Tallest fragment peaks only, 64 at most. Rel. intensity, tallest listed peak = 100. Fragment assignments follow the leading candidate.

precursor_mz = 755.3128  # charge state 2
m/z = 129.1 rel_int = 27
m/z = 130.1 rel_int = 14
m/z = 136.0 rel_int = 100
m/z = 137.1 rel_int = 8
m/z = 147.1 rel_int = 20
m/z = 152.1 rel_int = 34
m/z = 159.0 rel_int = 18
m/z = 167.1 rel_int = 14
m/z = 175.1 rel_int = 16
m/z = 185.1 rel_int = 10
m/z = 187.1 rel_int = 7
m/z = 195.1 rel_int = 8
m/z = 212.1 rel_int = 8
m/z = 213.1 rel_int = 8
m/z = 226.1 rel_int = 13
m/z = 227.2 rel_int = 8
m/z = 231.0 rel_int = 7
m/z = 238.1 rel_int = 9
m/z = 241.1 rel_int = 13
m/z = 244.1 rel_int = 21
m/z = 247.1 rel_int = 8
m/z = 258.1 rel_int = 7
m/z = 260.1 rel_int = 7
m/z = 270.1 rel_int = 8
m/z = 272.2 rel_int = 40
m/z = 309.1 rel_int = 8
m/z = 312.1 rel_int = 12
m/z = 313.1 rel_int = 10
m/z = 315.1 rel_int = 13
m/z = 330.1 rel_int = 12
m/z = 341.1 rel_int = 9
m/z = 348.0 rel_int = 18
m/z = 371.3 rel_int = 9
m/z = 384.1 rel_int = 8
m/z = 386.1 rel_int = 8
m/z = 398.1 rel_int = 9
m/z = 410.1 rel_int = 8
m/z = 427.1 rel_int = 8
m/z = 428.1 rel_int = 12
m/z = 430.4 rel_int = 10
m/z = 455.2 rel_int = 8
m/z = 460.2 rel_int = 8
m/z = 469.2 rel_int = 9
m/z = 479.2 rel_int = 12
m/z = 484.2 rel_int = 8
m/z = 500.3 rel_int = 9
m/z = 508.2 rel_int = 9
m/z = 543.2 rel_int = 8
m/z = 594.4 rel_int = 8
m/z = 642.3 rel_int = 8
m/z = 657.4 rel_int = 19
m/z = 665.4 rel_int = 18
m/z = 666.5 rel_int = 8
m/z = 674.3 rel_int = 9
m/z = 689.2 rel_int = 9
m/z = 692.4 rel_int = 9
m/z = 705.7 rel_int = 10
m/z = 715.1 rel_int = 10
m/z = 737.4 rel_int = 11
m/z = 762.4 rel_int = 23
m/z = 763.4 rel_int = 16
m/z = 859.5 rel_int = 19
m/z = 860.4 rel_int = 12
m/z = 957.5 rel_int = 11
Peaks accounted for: 175.1: y1 +R, 272.2: y2 +P, 860.4: y8, 957.5: y9 +P, 129.1: b2 +GA, 244.1: b3 +D, 315.1: b4 +A, 386.1: b5 +A, 341.1: y3-H3PO4, 469.2: y5-H3PO4, 665.4: y7-H3PO4, 762.4: y8-H3PO4, 859.5: y9-H3PO4, 226.1: b3-H2O, 455.2: b6-H3PO4, 479.2: y9^2 or y4-NH3, 666.5: y7-H3PO4 13C
Candidate peptides:
1) GADAAS[+79.9663]PPPVAGS[+79.9663]PR 0.99
Modifications: phosphorylation on S6 and phosphorylation on S13
Calculated monoisotopic mass: 1508.6062 Da
Backbone bonds with an ion: 8 of 14
Source protein: DDB1- and CUL4-associated factor 10 (Dcaf10, A2AKB9)
Taxon: Mus musculus
Measured neutral mass: 1508.611 Da
Stretches of unproven order: G1-A2, P8-S13

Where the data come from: Material from Mus musculus was analysed. Acquired on Orbitrap Fusion Lumos. Fragment masses are of low resolution, good to about 0.5 m/z.